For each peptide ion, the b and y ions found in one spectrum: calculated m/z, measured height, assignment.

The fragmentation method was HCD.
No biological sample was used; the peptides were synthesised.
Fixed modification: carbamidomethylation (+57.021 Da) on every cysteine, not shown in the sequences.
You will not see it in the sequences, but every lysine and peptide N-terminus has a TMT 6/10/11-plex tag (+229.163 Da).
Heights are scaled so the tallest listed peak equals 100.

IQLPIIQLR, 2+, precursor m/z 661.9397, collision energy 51
(175.119 47) = y1
(288.203 8) = y2
(343.254 52) = b1
(416.262 4) = y3
(471.313 100) = b2
(529.346 5) = y4
(584.397 68) = b3
(642.430 1) = y5
(681.450 10) = b4
(739.482 12) = y6
(794.534 10) = b5
(852.567 3) = y7
(980.625 3) = y8

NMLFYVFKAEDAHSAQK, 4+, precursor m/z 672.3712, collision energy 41
(344.213 31) = b1
(376.276 69) = y1
(400.235 16) = y5²⁺
(475.254 38) = b2
(504.334 41) = y2
(575.371 63) = y3
(588.338 55) = b3
(662.403 100) = y4
(735.406 64) = b4
(751.436 17) = b8²⁺
(786.954 7) = b9²⁺
(845.470 8) = y11²⁺
(851.476 7) = b10²⁺
(898.469 38) = b5
(908.989 91) = b11²⁺
(944.508 23) = b12²⁺
(997.538 12) = b6

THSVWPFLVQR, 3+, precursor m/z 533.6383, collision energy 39
(175.119 17) = y1
(234.642 26) = b2²⁺
(278.158 50) = b3²⁺
(303.178 7) = y2
(327.692 8) = b4²⁺
(331.218 12) = b1
(380.229 13) = y6²⁺
(402.246 16) = y3
(420.732 5) = b5²⁺
(468.277 29) = b2
(469.258 10) = b6²⁺
(515.330 35) = y4
(555.309 58) = b3
(654.377 38) = b4
(662.398 34) = y5
(759.451 100) = y6
(840.457 4) = b5
(945.531 12) = y7

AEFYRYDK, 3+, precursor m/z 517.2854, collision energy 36
(301.207 18) = b1
(327.687 3) = y3²⁺
(376.276 94) = y1
(405.737 7) = y4²⁺
(430.250 83) = b2
(448.745 51) = b5²⁺
(487.269 7) = y5²⁺
(491.303 72) = y2
(530.277 5) = b6²⁺
(560.803 41) = y6²⁺
(577.318 100) = b3
(587.790 77) = b7²⁺
(625.324 19) = y7²⁺
(654.366 87) = y3
(740.382 30) = b4

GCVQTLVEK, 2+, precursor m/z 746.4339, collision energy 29
(287.192 6) = b1
(376.276 100) = y1
(447.222 33) = b2
(505.318 87) = y2
(546.291 50) = b3
(604.387 66) = y3
(674.349 55) = b4
(717.471 49) = y4
(775.397 45) = b5
(818.518 70) = y5
(888.481 62) = b6
(946.577 53) = y6
(987.549 67) = b7
(1045.646 20) = y7
(1116.592 75) = b8

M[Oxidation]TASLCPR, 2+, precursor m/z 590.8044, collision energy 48
(175.119 53) = y1
(272.172 55) = y2
(377.206 5) = b1
(432.202 13) = y3
(478.253 3) = b2
(545.286 10) = y4
(549.290 5) = b3
(632.318 10) = y5
(636.322 11) = b4
(703.356 100) = y6
(804.403 28) = y7

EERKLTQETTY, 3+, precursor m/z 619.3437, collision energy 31
(182.081 100) = y1
(283.129 67) = y2
(359.213 33) = b1
(488.255 17) = b2
(608.377 33) = b6²⁺
(684.888 17) = y9²⁺
(736.927 50) = b8²⁺
(749.409 33) = y10²⁺
(787.451 50) = b9²⁺
(837.975 17) = b10²⁺

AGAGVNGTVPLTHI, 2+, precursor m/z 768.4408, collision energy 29
(269.161 79) = y2
(301.207 5) = b1
(358.229 3) = b2
(370.208 35) = y3
(483.293 2) = y4
(486.287 4) = b4
(580.345 78) = y5
(585.356 13) = b5
(679.414 4) = y6
(699.399 7) = b6
(702.893 24) = b13²⁺
(756.420 6) = b7
(857.468 44) = b8
(956.536 100) = b9
(1166.673 19) = b11
(1267.721 23) = b12

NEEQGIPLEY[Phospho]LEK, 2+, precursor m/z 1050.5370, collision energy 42
(344.213 34) = b1
(376.276 78) = y1
(473.256 41) = b2
(505.318 24) = y2
(602.298 41) = b3
(618.402 14) = y3
(730.357 44) = b4
(787.378 100) = b5
(861.432 7) = y4
(900.462 38) = b6
(990.475 5) = y5
(1200.611 24) = y7

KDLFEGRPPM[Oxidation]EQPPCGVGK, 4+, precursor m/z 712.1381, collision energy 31
(294.218 2) = b1²⁺
(351.731 40) = b2²⁺
(375.212 2) = y5²⁺
(376.276 5) = y1
(408.273 6) = b3²⁺
(423.739 10) = y6²⁺
(433.297 33) = y2
(472.265 100) = y7²⁺
(481.807 4) = b4²⁺
(532.366 6) = y3
(546.329 7) = b5²⁺
(574.839 1) = b6²⁺
(589.387 23) = y4
(592.324 12) = b11³⁺
(635.010 46) = b12³⁺
(652.890 7) = b7²⁺
(667.361 19) = b13³⁺
(699.712 2) = b14³⁺
(702.455 2) = b2
(749.418 14) = y5
(753.055 7) = b15³⁺
(753.708 4) = y18³⁺
(771.386 3) = y12²⁺
(772.062 8) = b16³⁺
(805.085 5) = b17³⁺
(823.460 2) = b10²⁺
(846.471 33) = y6
(877.948 3) = y14²⁺
(887.982 9) = b11²⁺
(942.469 4) = y15²⁺
(943.523 22) = y7
(952.011 51) = b12²⁺
(1016.003 4) = y16²⁺
(1071.582 1) = y8
(1072.545 11) = y17²⁺
(1091.650 1) = b5
(1130.059 1) = y18²⁺
(1157.590 3) = b16²⁺
(1235.635 1) = b18²⁺

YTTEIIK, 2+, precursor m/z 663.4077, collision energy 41
(366.247 2) = y4²⁺
(376.276 70) = y1
(393.234 46) = b1
(489.360 49) = y2
(494.281 23) = b2
(595.329 20) = b3
(602.444 29) = y3
(724.371 100) = b4
(731.486 14) = y4
(832.534 16) = y5
(837.456 47) = b5
(933.582 22) = y6
(950.540 17) = b6

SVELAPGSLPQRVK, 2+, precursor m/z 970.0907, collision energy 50
(317.202 90) = b1
(376.276 24) = y1
(416.271 41) = b2
(475.344 14) = y2
(545.313 100) = b3
(631.445 3) = y3
(658.397 21) = b4
(729.434 11) = b5
(856.557 6) = y5
(883.509 1) = b7
(969.641 2) = y6
(970.541 2) = b8
(1210.747 4) = y9
(1281.784 2) = y10